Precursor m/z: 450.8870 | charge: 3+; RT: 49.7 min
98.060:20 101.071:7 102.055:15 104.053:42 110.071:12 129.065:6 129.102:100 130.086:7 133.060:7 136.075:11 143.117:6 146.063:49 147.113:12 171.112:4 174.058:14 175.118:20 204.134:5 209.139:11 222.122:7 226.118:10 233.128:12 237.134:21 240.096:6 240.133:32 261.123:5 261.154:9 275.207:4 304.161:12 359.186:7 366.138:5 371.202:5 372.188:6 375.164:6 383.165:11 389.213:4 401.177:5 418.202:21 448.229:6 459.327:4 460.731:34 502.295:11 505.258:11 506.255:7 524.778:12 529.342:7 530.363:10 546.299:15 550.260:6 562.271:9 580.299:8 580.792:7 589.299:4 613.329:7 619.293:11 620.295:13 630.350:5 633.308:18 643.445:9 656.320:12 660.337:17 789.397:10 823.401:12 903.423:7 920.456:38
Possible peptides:
1. (+42.01)-MEKPYNKNER	99%
Formula: C57H91N17O19S; Intensity explained: 42%; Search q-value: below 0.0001; Observed mass: 1349.639 Da
Labelled peaks: 146.063 -> a1; 104.053 -> imm M; 920.456 -> y7; 460.731 -> y7²⁺; 418.202 -> y3; 175.118 -> y1; 660.337 -> y5; 546.299 -> y4; 102.055 -> imm E; 174.058 -> b1; 823.401 -> y6; 524.778 -> y8²⁺; 304.161 -> y2; 136.075 -> imm Y; 580.299 -> y9-H2O²⁺; 580.792 -> y9-NH3²⁺; 903.423 -> y7-NH3; 375.164 -> internal PYN; 372.188 -> internal KNE; 401.177 -> y3-NH3; 589.299 -> y9²⁺
Likely interfering peptide: HVPGGGNVQIQNK (3+), giving 147.113 -> y1; 237.134 -> b2; 261.154 -> y2; 389.213 -> y3; 448.229 -> b5; 502.295 -> y4; 619.293 -> b7; 630.350 -> y5

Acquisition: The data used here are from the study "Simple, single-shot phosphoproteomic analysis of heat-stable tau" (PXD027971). Species in the dataset: Macaca mulatta and Rattus norvegicus. Sample conditions: material: dorsolateral prefrontal cortex; time: 28.6 years of age; age group: aged; extract: heat-stable fraction, total lysate (unenriched). For digestion, trypsin was used. Tandem mass spectra were obtained on Q Exactive.